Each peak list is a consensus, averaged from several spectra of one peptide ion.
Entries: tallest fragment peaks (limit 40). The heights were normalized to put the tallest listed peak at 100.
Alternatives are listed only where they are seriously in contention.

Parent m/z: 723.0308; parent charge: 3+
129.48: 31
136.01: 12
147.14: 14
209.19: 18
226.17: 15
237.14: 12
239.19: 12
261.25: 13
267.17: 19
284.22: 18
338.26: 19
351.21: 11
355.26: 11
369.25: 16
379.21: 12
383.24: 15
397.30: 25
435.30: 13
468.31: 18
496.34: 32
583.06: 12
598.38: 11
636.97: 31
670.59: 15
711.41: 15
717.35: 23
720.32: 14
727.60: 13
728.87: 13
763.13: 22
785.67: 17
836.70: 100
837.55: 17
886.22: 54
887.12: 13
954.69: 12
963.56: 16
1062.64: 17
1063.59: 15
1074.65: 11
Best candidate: GTTHVFASSDRPTVIYSSNK - 99%
Mods: none | Molecular formula: C94H147N27O32 | Bond coverage: 11 of 19 | Order taken from the database: G1-T3, S8-D10, R11-V14
Identified fragments: imm. Y 136.01, y1 147.14, y2 261.25, a4 369.25, b4-H2O 379.21, b4 397.30, y4 435.30, a5 468.31, b5 496.34, y10++ 583.06, y5 598.38, y17+++ 636.97, b13-H2O++ or y18+++ 670.59, y6 711.41, prec-H2O+++ 717.35, y13++ 727.60, b14++ 728.87, y14++ 763.13, b15++ 785.67, y15++ 836.70, y16++ 886.22, y17++ 954.69

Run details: Organism: Zea mays. MS/MS fragmentation: HCD. Low-resolution MS/MS; allow 0.5 m/z on fragment masses.